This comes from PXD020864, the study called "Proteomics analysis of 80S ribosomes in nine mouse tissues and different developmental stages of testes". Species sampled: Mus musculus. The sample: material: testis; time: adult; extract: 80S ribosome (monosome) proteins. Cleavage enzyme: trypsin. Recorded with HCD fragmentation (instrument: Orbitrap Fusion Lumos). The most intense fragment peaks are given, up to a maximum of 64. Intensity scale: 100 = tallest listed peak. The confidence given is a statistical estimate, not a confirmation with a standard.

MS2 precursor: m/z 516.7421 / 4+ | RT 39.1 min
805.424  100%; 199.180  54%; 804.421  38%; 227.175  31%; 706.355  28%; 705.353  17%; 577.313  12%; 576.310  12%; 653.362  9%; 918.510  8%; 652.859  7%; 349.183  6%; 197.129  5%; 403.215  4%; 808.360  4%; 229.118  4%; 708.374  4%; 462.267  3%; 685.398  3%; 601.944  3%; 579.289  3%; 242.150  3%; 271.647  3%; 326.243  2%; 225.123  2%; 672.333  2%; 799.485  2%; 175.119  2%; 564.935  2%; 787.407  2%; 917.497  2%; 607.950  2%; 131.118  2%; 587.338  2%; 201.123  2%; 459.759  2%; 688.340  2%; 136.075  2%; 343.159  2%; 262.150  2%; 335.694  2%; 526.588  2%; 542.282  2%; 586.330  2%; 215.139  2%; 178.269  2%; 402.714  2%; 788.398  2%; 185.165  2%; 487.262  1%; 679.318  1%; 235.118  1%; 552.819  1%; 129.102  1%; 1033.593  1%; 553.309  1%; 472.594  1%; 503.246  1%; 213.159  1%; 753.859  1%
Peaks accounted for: {"175.119": "y1", "542.282": "y4", "271.647": "y4²⁺", "335.694": "y5²⁺", "579.289": "y9²⁺", "672.333": "y10²⁺", "753.859": "y11²⁺", "526.588": "y12³⁺", "564.935": "y13³⁺", "607.950": "y14³⁺", "653.362": "y5-NH3", "225.123": "b2-H2O", "215.139": "a2", "136.075": "imm Y"}
Peptide call: ELEDAYWKDEDKHVMR (90%)
Calculated monoisotopic mass: 2062.9418 Da
Precursor mass error: -1.2 ppm
Matched intensity: 8%
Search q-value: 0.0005
Residues whose order the peaks leave open: E1-L2, K8-D11, H13-M15